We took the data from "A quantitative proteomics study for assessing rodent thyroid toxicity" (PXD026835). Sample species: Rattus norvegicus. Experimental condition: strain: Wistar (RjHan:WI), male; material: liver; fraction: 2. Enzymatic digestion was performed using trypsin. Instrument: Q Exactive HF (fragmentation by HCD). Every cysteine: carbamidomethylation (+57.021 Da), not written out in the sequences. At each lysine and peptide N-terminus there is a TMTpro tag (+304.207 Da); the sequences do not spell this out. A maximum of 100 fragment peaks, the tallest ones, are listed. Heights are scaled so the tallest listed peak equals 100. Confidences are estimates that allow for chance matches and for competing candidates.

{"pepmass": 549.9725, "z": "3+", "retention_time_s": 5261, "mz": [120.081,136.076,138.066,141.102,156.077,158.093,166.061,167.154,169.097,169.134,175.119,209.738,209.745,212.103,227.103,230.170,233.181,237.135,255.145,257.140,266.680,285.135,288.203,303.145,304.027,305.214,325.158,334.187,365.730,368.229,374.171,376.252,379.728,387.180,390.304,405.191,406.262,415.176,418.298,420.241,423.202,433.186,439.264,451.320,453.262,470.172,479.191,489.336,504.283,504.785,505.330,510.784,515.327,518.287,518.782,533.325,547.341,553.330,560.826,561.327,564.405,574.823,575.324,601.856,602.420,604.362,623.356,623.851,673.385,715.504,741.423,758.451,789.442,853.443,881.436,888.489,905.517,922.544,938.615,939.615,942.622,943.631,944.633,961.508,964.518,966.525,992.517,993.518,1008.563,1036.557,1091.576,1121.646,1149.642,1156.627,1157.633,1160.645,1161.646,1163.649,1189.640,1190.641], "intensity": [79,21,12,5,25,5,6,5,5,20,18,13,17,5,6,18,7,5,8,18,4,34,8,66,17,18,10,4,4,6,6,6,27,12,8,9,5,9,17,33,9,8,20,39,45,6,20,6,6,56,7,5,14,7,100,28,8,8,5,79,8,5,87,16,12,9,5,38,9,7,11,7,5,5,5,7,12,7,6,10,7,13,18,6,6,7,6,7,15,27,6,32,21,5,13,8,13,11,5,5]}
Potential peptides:
- ARPEFMLPVHF | almost certain, 99%
Mass error: +1.8 ppm; Matched intensity: 42%; Bond coverage: 8 of 10; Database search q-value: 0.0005; From protein: Glycogen phosphorylase, liver form (Pygl, P09811); Residues: 193-203; Termini: one end was not made by the enzyme; Order not fixed by the main ion series: P3-E4, H10-F11
Peaks accounted for: F immonium 120.08, b(2)++ 266.68, y(2)-H2O+ 285.14, y(2)+ 303.15, whole tag 305.21, internal-PVH 334.19, internal-PEF 374.17, b(1)+ 376.25, b(4)++ 379.73, b(5)++ 453.26, b(2)-NH3+ 515.33, b(6)++ 518.78, b(7)++ 575.32, b(8)++ 623.85, b(9)++ 673.39, b(4)-NH3+ 741.42, b(4)+ 758.45, b(5)-NH3+ 888.49, b(5)+ 905.52, a(6)+ 1008.56, b(6)+ 1036.56, a(7)+ 1121.65, b(7)+ 1149.64